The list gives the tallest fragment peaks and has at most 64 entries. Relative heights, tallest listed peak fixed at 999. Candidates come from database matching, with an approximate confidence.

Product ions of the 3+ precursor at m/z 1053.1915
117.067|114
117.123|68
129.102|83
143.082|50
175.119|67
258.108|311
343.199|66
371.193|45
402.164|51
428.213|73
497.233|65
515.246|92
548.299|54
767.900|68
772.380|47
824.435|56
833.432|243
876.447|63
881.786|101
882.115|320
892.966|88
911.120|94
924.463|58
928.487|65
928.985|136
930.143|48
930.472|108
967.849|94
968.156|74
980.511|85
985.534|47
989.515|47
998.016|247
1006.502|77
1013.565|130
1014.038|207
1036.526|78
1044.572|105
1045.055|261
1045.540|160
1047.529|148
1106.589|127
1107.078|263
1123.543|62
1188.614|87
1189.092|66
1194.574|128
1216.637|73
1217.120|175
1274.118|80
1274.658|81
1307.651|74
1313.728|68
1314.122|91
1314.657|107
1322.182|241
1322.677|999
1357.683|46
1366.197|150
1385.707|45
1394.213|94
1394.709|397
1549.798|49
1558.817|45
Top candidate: AADLGSPNGYWGLAHLYRLGPDGVEKNMR, probability 99%
Modifications: none | Calculated mass: 3156.5563 Da | Precursor error: -1.2 ppm | Matched intensity: 27% | Bonds covered: 14 of 28 | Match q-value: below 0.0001 | Organism: Akkermansia muciniphila | Measured neutral mass: 3156.553 Da | Order not fixed by the main ion series: P7-N8, G9-Y10, W11-L13, Y17-D22, G23-E25, K26-M28
Peaks accounted for:
m/z 258.108: b3
m/z 833.432: y7
m/z 1322.182: y23^2+
m/z 1047.529: parent-NH3^3+
m/z 928.985: y16^2+ M+1
m/z 1106.589: y19^2+
m/z 1394.213: y25^2+
m/z 515.246: b6
m/z 892.966: y15^2+
m/z 428.213: b5
m/z 1216.637: y21^2+
m/z 767.900: y13^2+
m/z 175.119: y1
m/z 343.199: a4
m/z 497.233: b6-H2O
m/z 928.487: y16^2+
m/z 824.435: y14^2+
m/z 548.299: y4
m/z 143.082: b2
m/z 371.193: b4

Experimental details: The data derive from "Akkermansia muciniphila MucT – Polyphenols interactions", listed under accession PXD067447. Organism of origin: Akkermansia muciniphila ATCC BAA-835. Experimental condition: strain: MucT (ATCC BAA-835); material: cells; medium: basal medium; treatment: vehicle control; time: 12 h. Cleavage enzyme: trypsin. Fragment spectra were generated by HCD and measured on Orbitrap Exploris 480.